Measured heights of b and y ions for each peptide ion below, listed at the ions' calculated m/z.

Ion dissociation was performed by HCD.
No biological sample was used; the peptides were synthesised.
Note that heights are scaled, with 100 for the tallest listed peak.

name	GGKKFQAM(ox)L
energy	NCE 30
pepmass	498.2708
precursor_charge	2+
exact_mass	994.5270
         mass    norm. int.    annotation
-----------------------------------------
      432.723           100          b8++
      279.137            73            y2
      717.404            65            b7
      646.367            42            b6
      350.174            38            y3
      753.396            35            y6
      518.309            27            b5
      132.102            19            y1
      243.145            19            b3
      359.206            19          b7++
      371.240            19            b4
      864.440            19            b8
      469.760            15          y8++
      186.124            12          b4++
      377.202            12          y6++
      115.050             8            b2
      441.249             8          y7++
      625.301             8            y5
      478.233             4            y4
$$$$

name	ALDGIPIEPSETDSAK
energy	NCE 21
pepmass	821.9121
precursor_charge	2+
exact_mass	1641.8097
         mass    norm. int.    annotation
-----------------------------------------
     1173.563           100           y11
      470.261            38            b5
      587.285            26         y11++
      357.177            25            b4
      834.384             7            y8
      963.427             4            y9
      300.155             2            b3
      809.440             2            b8
      185.128             1            b2
      643.827             1         y12++
      680.398             1            b7
$$$$

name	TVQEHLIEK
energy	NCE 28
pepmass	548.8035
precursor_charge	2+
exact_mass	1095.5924
         mass    norm. int.    annotation
-----------------------------------------
      896.484           100            y7
      201.123            42            b2
      768.425            36            y6
      448.745            33          y7++
      639.382            24            y5
      498.280            23          y8++
      147.113            17            y1
      708.367            16            b6
      950.494            16            b8
      276.155            15            y2
      821.452            14            b7
      502.324            10            y4
      329.182             8            b3
      389.239             8            y3
      595.283             7            b5
      458.225             4            b4
      995.552             2            y8
$$$$

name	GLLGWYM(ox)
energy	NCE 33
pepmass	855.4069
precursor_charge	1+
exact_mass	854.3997
         mass    norm. int.    annotation
-----------------------------------------
      329.117           100            y2
      166.053            23            y1
      341.218            18            b4
      527.298            13            b5
      515.196            11            y3
      171.113             8            b2
      572.217             8            y4
      690.361             7            b6
      685.301             6            y5
      284.197             4            b3
$$$$

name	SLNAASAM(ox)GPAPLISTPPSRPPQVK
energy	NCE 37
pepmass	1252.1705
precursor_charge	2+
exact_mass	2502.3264
         mass    norm. int.    annotation
-----------------------------------------
     1005.584           100            y9
     1193.664            47           y11
     1516.885            45           y14
      568.345            33            y5
     1306.748            24           y12
     1106.632            20           y10
     1741.996            18           y17
      315.166            17            b3
      386.203            17            b4
     1684.974            15           y16
      908.531            11            y8
      201.123             8            b2
     1065.554             7         b22++
      471.293             6            y4
      457.241             5            b5
     1587.922             5           y15
      544.273             4            b6
      615.310             4            b7
     1419.832             4           y13
      724.446             3            y6
      758.946             3         y14++
      811.478             2            y7
$$$$

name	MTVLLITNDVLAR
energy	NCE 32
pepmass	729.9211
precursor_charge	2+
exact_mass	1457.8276
         mass    norm. int.    annotation
-----------------------------------------
      901.510           100            y8
      788.426            80            y7
     1014.594            67            y9
     1127.678            36           y10
      332.164            32            b3
      687.378            21            y6
      445.248            20            b4
      233.095            18            b2
      458.309            18            y4
      175.119            10            y1
     1226.747             9           y11
      558.332             8            b5
      246.156             7            y2
      573.336             6            y5
      359.240             5            y3
     1327.794             1           y12
$$$$

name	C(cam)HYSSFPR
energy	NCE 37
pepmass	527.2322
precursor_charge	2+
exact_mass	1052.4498
         mass    norm. int.    annotation
-----------------------------------------
      756.367           100            y6
      298.097            60            b2
      593.304            60            y5
      447.217            17          y7++
      272.172            12            y2
      506.272            12            y4
      461.160            10            b3
      175.119             8            y1
      419.240             5            y3
      893.426             3            y7
$$$$

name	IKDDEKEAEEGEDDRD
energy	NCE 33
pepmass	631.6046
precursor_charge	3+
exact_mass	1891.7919
         mass    norm. int.    annotation
-----------------------------------------
      826.314           100         y14++
      706.264            65            y6
      405.173            43            y3
      835.306            39            y7
      890.361            36         y15++
     1035.386            27            y9
      520.200            23            y4
      964.349            22            y8
      711.287            20         y12++
     1164.429            20           y10
      290.146            19            y2
      768.800            17         y13++
      646.766            15         y11++
      242.186            14            b2
      649.242            11            y5
      357.213             5            b3
      465.232             5          b8++
      472.240             5            b4
      529.754             5          b9++
      601.283             5            b5
      429.714             4          b7++
      729.378             3            b6
     1058.500             3            b9
     1292.524             3           y11
      744.820             2         b13++
      858.420             2            b7
      929.457             2            b8
      134.045             1            y1
      353.636             1          y6++
      622.786             1         b11++
      687.307             1         b12++
$$$$

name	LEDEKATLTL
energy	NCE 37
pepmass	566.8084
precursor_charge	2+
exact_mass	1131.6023
         mass    norm. int.    annotation
-----------------------------------------
      233.150           100            y2
      132.102            74            y1
      243.134            64            b2
      787.383            42            b7
      358.161            26            b3
      686.336            24            b6
      487.203            16            b4
      900.467            12            b8
      615.298            10            b5
      890.483            10            y8
      646.413             8            y6
     1001.515             6            b9
     1019.526             6            y9
      775.456             4            y7
$$$$

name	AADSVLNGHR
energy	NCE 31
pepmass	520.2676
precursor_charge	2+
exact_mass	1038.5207
         mass    norm. int.    annotation
-----------------------------------------
      596.326           100            y5
      483.242            45            y4
      897.454            45            y8
      782.427            32            y7
      143.081            26            b2
      695.395            26            y6
      258.108            17            b3
      369.199            17            y3
      175.119            15            y1
      345.140            15            b4
      449.230            13          y8++
      391.717             9          y7++
      484.749             9          y9++
      312.178             4            y2
      444.209             4            b5
      968.491             4            y9
      298.667             2          y5++
      348.201             2          y6++
$$$$

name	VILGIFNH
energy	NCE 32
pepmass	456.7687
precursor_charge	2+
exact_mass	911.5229
         mass    norm. int.    annotation
-----------------------------------------
      700.378           100            y6
      213.160            97            b2
      587.294            85            y5
      270.120            82            y2
      156.077            80            y1
      417.188            65            y3
      530.272            16            y4
      813.462             8            y7
      383.265             5            b4
      350.692             3          y6++
      326.244             2            b3
      265.640             1          y4++
$$$$

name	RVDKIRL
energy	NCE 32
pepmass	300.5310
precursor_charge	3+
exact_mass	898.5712
         mass    norm. int.    annotation
-----------------------------------------
      288.203           100            y2
      401.287            71            y3
      371.204            46            b3
      256.177            26            b2
      499.299             8            b4
      529.382             7            y4
      644.409             3            y5
      132.102             1            y1
      612.383             1            b5
$$$$